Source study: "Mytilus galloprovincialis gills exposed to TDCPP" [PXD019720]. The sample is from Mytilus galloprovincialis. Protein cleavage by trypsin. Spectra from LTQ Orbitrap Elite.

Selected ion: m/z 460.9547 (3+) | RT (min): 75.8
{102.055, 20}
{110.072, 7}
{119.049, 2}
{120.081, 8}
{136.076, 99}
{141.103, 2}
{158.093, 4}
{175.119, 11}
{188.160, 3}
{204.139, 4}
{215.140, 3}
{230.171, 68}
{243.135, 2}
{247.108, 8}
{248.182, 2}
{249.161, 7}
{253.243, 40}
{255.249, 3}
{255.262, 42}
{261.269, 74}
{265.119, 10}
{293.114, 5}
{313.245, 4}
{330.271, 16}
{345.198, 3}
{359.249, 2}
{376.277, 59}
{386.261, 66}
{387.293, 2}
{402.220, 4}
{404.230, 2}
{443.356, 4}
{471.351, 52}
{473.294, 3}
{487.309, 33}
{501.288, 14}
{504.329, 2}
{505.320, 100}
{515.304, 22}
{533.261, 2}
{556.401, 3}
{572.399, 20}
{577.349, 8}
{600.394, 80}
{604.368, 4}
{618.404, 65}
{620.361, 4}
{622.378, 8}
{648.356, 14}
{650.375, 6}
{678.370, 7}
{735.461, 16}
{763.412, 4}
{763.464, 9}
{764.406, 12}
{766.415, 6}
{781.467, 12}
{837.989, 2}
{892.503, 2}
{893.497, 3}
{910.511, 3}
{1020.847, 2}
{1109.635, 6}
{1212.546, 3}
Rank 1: LK[TMT6plex]EYIEK[TMT6plex]
P(correct): 98%
Chemical formula: C59[13C]8H111N11[15N]2O17
Monoisotopic mass: 1379.8430 Da
Error: -0.5 ppm
Share of listed intensity explained: 60%
Backbone bonds with an ion: 5 of 6
Residues the ladder does not order: L1-K2
Interpreted peaks: 102.055 is immonium E, 136.076 is immonium Y, 215.140 is int IE-28, 230.171 is cleaved tag, 243.135 is int IE, 265.119 is int EY-28, 293.114 is int EY, 359.249 is y1-17, 376.277 is y1, 443.356 is a2, 471.351 is b2, 487.309 is y2-18, 505.320 is y2, 572.399 is a3, 600.394 is b3, 618.404 is y3, 650.375 is int K[TMT6plex]EY, 735.461 is a4, 763.464 is b4, 781.467 is y4, 892.503 is y5-18, 910.511 is y5